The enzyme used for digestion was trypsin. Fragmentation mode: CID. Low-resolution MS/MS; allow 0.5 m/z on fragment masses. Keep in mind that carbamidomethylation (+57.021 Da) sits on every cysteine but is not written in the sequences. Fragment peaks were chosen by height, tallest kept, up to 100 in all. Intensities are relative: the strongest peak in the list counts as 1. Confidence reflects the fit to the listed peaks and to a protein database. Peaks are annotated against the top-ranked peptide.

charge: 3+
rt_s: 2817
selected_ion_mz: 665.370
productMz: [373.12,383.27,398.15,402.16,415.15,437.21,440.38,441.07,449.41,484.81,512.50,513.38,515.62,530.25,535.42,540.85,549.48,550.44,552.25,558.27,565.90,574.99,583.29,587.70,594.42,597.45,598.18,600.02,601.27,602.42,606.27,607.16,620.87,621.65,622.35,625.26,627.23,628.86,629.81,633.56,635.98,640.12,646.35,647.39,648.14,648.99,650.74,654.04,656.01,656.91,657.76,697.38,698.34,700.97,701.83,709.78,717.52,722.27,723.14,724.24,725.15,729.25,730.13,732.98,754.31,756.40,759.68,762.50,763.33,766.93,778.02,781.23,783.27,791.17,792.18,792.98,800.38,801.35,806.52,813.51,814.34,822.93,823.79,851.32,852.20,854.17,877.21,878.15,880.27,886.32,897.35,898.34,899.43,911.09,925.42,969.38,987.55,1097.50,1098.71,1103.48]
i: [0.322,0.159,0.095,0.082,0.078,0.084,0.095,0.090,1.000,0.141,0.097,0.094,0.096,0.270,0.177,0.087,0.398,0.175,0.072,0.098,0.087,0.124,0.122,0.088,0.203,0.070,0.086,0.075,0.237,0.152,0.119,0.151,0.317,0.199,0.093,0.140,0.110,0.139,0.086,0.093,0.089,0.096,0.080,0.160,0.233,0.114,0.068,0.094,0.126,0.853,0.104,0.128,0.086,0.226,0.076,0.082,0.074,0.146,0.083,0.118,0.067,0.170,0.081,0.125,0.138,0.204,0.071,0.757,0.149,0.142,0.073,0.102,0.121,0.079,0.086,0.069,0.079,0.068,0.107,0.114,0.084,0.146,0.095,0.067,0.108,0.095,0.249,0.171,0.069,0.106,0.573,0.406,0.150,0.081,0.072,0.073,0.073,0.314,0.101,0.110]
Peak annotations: 402.16 -> y3, 530.25 -> y4, 601.27 -> y5, 729.25 -> y6, 800.38 -> y7, 897.35 -> y8, 484.81 -> y9++, 620.87 -> y12++, 398.15 -> b4, 754.31 -> b7, 1097.50 -> b11, 549.48 -> b11++, 697.38 -> b14++, 732.98 -> b15++, 783.27 -> y7-NH3, 449.41 -> b9++ or y8++, 730.13 -> y6 isotope, 898.34 -> y8 isotope
Candidate: KIGVIGWGSQAPAQAQNLR (0.99)
Calculated mass: 1993.0857 Da | Matched intensity: 30% | Stretches of unproven order: K1-V4, I5-W7, G8-Q10, N17-R19